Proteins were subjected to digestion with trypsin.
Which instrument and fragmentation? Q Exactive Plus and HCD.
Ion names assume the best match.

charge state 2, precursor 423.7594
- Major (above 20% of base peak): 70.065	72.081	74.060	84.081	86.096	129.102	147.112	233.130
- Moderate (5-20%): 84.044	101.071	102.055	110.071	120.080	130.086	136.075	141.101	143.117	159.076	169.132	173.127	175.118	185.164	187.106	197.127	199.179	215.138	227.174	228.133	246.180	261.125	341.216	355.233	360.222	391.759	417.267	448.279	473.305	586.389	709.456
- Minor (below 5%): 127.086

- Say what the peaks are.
  147.112 -> y1; 246.180 -> y2; 360.222 -> y3; 473.305 -> y4; 586.389 -> y5; 261.125 -> b2; 129.102 -> y1-H2O; 130.086 -> y1-NH3; 197.127 -> b2-CH4SO; 233.130 -> a2; 391.759 -> p-CH4SO 2+; 199.179 -> int. IL-CO; 227.174 -> int. IL; 228.133 -> int. IN; 341.216 -> int. LIN; 72.081 -> imm V; 84.081 -> imm K-NH3; 86.096 -> imm L/I

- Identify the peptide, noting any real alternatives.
    M(ox)ILINVK (probable, 95%)

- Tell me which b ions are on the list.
  b2.

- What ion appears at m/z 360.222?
  The peak at m/z 360.222 is y3: the last 3 residues (NVK), charge 1+.

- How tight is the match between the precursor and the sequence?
  m/z (calc) = 423.7595; error = -0.3 ppm.